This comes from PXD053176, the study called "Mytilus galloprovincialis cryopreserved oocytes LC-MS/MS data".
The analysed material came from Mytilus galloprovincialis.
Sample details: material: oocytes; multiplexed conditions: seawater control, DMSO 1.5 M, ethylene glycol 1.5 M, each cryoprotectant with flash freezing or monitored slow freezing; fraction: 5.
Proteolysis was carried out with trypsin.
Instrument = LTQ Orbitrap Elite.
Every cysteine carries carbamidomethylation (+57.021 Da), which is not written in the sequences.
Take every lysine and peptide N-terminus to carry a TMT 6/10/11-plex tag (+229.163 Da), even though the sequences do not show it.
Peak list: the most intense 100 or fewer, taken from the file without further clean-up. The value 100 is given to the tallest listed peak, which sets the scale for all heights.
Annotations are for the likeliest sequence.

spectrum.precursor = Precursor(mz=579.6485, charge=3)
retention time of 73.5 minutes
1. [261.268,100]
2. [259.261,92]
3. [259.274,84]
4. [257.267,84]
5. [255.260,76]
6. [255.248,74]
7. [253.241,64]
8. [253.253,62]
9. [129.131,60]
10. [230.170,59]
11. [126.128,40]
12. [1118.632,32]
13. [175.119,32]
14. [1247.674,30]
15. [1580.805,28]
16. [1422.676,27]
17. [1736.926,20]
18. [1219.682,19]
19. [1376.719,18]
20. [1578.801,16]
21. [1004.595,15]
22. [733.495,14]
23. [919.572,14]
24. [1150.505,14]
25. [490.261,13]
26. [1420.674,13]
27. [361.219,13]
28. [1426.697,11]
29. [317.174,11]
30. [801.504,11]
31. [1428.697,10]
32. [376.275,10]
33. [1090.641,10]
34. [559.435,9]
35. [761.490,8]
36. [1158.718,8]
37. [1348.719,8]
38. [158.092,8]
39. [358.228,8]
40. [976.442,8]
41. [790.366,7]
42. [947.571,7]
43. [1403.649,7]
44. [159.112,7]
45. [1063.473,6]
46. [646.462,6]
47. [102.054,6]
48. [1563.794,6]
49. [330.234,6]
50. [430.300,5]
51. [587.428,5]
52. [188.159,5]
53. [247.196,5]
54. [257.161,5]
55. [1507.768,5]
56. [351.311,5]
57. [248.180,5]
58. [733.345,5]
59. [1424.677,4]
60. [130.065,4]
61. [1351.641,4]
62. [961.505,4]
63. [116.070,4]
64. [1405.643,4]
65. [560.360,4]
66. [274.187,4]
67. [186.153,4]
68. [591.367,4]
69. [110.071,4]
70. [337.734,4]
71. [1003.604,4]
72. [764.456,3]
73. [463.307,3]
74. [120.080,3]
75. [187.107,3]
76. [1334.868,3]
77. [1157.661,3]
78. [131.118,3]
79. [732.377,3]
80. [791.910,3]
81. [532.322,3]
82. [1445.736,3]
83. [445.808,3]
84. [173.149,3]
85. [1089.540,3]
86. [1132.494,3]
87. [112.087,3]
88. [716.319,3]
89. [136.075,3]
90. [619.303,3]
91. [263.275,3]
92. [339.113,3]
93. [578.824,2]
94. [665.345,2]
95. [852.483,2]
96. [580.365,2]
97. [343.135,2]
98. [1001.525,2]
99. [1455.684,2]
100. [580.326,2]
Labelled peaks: Imm-E 102.054 | Imm-R-17 112.087 | tag reporter 126.128 | tag reporter 129.131 | y1-17 158.092 | y1 175.119 | whole tag 230.170 | y2-17 257.161 | y2 274.187 | b2^2+ 337.734 | y3 361.219 | y4 490.261 | a1 559.435 | b1 587.428 | y5 619.303 | a2 646.462 | y6-17 716.319 | b9^2+ 732.377 | y6 733.345 | a3 733.495 | b3 761.490 | y7 790.366 | a4 919.572 | b4 947.571 | y8 976.442 | b5 1004.595 | y9 1063.473 | a6 1090.641 | b6 1118.632 | y10-18 1132.494 | y10 1150.505 | a7 1219.682 | b7 1247.674 | a8 1348.719 | b8 1376.719 | b9-18 1445.736 | precursor 1736.926
Candidate: KSSWGNEESVR
Reliability: 0.99
Elemental formula: C69[13C]8H123N19[15N]2O24; Monoisotopic mass: 1735.9259 Da; Explained intensity: 35%; Bond coverage: 10 of 10; Protein: polyribonucleotide nucleotidyltransferase (MGAL_10B011265, A0A8B6GQH5); Residues: 34-44